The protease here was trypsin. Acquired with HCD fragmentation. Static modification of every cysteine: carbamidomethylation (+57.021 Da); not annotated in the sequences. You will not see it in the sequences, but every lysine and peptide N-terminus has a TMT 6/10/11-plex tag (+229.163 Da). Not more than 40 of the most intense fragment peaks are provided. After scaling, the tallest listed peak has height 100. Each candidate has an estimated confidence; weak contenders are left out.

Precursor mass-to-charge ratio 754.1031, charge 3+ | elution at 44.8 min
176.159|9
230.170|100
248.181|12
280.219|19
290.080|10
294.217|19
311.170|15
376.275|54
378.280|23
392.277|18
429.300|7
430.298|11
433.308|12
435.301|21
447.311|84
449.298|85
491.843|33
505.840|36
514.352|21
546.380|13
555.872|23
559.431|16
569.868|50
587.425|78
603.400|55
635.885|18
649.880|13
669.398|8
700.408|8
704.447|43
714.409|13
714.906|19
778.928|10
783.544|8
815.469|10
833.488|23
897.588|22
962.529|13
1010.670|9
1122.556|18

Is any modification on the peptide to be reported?
None to report.

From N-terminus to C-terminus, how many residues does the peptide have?
Length: 14 residues.

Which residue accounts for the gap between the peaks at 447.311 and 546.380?
Observed 99.069, residue mass 99.068, matched to valine (V).

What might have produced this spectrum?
{"KPVNLQCEETGVAK": "almost certain"}

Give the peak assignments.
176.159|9 [?]
230.170|100 [intact tag]
248.181|12 [?]
280.219|19 [?]
290.080|10 [internal CE]
294.217|19 [b1++]
311.170|15 [internal PVN]
376.275|54 [y1]
378.280|23 [?]
392.277|18 [b3++]
429.300|7 [y2-H2O]
430.298|11 [?]
433.308|12 [?]
435.301|21 [?]
447.311|84 [y2]
449.298|85 [b4++]
491.843|33 [?]
505.840|36 [b5++]
514.352|21 [?]
546.380|13 [y3]
555.872|23 [?]
559.431|16 [a1]
569.868|50 [b6++]
587.425|78 [b1]
603.400|55 [y4]
635.885|18 [?]
649.880|13 [b7++]
669.398|8 [?]
700.408|8 [?]
704.447|43 [y5]
714.409|13 [b8++]
714.906|19 [b8++ isotope]
778.928|10 [b9++]
783.544|8 [b3]
815.469|10 [?]
833.488|23 [y6]
897.588|22 [b4]
962.529|13 [y7]
1010.670|9 [b5]
1122.556|18 [y8]

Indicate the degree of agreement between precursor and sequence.
That is an error of +0.4 ppm, since the calculated m/z is 754.1028.

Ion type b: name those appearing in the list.
b1, b3, b4, b5, b6, b7, b8 and b9.